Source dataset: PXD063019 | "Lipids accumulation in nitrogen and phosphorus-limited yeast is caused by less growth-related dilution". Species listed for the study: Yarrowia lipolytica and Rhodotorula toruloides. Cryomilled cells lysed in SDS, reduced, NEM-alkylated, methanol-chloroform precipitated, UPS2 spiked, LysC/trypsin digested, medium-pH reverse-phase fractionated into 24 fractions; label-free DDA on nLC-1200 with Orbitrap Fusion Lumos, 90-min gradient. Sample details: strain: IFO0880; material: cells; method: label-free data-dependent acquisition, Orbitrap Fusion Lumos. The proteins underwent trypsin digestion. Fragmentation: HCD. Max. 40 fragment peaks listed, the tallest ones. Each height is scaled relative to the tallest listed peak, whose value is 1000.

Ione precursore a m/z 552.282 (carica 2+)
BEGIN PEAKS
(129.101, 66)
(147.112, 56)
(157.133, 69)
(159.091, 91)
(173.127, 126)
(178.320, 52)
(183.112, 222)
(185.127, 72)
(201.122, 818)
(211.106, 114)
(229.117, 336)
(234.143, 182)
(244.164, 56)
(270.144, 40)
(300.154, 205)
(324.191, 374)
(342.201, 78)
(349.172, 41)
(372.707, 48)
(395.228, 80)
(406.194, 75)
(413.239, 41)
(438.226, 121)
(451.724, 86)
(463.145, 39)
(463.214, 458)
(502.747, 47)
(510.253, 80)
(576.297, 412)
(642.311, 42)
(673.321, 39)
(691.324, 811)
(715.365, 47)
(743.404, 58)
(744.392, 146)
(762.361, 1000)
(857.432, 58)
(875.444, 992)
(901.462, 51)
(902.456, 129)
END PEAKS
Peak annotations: 147.112 = y1, 234.143 = y2, 349.172 = y3, 406.194 = y4, 463.214 = y5, 576.297 = y6, 691.324 = y7, 762.361 = y8, 875.444 = y9, 438.226 = y9(2+), 229.117 = b2, 342.201 = b3, 413.239 = b4, 129.101 = y1-H2O, 857.432 = y9-H2O, 211.106 = b2-H2O, 324.191 = b3-H2O, 395.228 = b4-H2O, 510.253 = b5-H2O, 201.122 = a2, 157.133 = internal LA-CO, 185.127 = internal LA, 300.154 = internal LAD
Sequences that fit:
1) EVLADLGGDSK	very high
Mods: none
Chemical formula: C46H78N12O19
Matched intensity: 83%
Observed mass: 1102.549 Da